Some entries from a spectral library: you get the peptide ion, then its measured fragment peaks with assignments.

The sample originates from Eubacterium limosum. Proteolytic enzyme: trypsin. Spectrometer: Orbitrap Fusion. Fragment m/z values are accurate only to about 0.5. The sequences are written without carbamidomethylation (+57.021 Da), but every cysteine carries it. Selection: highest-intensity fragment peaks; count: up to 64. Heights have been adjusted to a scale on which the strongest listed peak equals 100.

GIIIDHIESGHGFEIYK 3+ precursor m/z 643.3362
BEGIN PEAKS
284.16 : 5% <b3>
370.17 : 3%
447.30 : 4%
455.38 : 3%
483.23 : 14%
484.18 : 3%
486.27 : 5%
519.43 : 12% <y9(2+)>
543.08 : 5%
549.15 : 11% <y14(3+)>
572.90 : 8%
580.91 : 4%
583.93 : 4% <y10(2+)>
586.82 : 100% <b11(2+) or y15(3+)>
590.53 : 3%
599.29 : 3%
600.59 : 3%
601.38 : 20%
602.12 : 2%
608.45 : 13%
612.38 : 3%
613.38 : 3%
615.34 : 4% <b12(2+)>
616.52 : 8%
617.35 : 4%
618.09 : 8%
621.85 : 11%
622.71 : 4%
624.52 : 5%
625.56 : 4%
628.27 : 3%
629.05 : 3%
631.58 : 6%
633.86 : 3%
635.13 : 11%
637.35 : 7%
688.37 : 3%
699.53 : 3%
700.54 : 3%
708.77 : 10% <y12(2+)>
709.48 : 16%
724.47 : 5%
753.51 : 8% <b14(2+)>
756.35 : 7% <y6>
757.47 : 5%
766.57 : 41% <y13(2+)>
767.36 : 8%
784.38 : 2%
803.39 : 23%
804.35 : 11%
810.21 : 9% <b15(2+)>
813.67 : 6%
814.49 : 3%
821.10 : 4%
823.10 : 70% <y14(2+)>
824.01 : 10%
870.57 : 4%
877.58 : 13%
878.47 : 4%
879.67 : 63% <y15(2+)>
880.48 : 13%
891.55 : 13% <b8 or b16(2+)>
892.55 : 3%
941.57 : 2%
END PEAKS
Chance of being right: 99%